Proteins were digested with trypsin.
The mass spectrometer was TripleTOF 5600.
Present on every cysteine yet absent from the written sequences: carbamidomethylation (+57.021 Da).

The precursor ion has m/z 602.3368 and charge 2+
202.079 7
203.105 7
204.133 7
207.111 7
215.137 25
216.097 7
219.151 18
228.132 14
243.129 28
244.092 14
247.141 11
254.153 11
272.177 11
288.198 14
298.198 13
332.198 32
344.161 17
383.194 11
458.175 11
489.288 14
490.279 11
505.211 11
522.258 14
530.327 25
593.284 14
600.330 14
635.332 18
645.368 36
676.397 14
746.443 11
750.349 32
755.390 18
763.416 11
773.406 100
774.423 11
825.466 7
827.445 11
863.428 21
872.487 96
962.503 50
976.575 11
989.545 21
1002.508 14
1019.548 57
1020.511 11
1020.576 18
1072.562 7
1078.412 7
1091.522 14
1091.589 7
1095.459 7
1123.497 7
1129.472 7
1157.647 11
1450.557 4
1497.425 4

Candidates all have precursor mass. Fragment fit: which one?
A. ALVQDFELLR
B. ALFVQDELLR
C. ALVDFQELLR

B, peptide ALFVQDELLR. Matching b and y ions: 3 for A, 7 for B and 3 for C.

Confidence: confident, 99%
Matched peaks: 288.198 = y2 | 332.198 = b3 | 530.327 = y4 | 645.368 = y5 | 755.390 = y6-H2O | 773.406 = y6 | 872.487 = y7 | 1002.508 = y8-NH3 | 1019.548 = y8